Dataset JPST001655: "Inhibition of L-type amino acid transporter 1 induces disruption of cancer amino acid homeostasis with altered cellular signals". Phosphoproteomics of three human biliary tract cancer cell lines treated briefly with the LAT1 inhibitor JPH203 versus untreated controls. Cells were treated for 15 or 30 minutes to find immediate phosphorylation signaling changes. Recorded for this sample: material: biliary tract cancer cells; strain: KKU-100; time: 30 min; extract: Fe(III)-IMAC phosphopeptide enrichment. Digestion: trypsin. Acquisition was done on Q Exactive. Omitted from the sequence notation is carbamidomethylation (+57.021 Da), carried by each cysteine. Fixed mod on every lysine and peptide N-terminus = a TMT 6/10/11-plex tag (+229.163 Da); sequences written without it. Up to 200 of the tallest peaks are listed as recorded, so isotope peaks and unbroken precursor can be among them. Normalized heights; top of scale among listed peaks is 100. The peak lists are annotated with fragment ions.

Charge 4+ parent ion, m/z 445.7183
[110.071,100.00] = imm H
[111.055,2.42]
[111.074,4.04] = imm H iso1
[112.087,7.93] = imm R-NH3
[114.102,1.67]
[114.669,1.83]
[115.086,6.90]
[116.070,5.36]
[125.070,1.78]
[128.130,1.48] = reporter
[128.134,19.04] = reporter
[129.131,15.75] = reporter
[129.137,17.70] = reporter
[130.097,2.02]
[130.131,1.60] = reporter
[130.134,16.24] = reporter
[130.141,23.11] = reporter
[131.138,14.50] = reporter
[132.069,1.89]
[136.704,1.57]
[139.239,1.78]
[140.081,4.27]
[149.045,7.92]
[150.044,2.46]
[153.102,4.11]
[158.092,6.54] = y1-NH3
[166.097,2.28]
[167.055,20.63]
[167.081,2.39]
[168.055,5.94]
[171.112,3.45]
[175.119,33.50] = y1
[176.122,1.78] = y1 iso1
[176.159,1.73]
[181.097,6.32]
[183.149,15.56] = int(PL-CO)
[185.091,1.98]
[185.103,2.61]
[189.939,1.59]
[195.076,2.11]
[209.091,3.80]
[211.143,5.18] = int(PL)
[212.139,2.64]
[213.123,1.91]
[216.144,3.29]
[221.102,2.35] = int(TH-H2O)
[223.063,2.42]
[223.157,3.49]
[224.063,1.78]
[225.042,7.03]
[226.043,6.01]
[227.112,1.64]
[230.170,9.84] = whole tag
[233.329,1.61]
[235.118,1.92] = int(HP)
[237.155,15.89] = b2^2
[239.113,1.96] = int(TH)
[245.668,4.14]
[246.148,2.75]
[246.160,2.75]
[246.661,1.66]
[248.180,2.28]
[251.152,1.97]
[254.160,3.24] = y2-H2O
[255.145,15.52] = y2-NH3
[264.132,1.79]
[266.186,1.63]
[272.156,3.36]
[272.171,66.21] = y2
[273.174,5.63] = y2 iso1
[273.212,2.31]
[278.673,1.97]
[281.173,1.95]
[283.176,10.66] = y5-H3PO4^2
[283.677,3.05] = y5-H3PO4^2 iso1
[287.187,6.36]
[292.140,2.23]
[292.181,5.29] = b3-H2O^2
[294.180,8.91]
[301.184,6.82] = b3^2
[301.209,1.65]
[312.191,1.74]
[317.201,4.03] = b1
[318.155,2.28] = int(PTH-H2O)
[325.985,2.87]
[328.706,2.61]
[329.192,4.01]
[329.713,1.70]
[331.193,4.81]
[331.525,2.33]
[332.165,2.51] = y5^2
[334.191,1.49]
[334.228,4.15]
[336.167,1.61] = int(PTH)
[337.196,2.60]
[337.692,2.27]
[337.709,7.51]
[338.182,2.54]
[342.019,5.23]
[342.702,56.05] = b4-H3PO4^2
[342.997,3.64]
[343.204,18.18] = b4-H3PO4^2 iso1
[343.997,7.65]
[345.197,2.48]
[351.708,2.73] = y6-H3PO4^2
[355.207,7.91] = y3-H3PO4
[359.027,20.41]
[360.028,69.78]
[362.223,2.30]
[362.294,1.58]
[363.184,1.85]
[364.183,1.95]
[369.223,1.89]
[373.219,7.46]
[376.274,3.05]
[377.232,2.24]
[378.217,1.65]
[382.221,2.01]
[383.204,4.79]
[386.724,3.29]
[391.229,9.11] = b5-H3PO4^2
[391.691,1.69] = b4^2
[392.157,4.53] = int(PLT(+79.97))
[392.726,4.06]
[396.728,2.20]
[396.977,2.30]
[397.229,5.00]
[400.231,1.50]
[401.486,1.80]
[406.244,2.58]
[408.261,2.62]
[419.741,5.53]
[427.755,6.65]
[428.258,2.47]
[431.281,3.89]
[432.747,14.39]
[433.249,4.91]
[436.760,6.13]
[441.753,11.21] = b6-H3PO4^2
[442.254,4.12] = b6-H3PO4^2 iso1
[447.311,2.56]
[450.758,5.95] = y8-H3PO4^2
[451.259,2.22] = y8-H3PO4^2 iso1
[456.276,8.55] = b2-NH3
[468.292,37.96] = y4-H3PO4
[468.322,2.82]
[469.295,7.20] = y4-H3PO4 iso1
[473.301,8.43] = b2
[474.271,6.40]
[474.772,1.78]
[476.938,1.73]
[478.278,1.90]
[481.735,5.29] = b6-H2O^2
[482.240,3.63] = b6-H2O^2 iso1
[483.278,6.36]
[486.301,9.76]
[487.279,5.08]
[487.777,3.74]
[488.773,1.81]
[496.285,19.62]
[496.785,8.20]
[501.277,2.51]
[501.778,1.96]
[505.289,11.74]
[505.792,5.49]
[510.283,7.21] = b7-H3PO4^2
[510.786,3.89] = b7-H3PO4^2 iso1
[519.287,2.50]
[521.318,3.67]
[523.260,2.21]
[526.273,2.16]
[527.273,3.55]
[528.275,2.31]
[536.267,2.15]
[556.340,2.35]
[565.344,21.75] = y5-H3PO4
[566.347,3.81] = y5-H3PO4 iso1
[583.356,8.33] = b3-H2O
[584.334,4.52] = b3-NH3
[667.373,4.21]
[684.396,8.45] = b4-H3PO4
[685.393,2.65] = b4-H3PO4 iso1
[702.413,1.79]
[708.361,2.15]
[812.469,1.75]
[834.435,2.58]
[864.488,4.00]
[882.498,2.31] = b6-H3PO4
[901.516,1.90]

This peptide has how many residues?
12 residues in total.

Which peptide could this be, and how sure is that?
SRQT(+79.97)PTHPLT(+79.97)PR (confidence 95%)

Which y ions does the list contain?
y1, y2 and y5.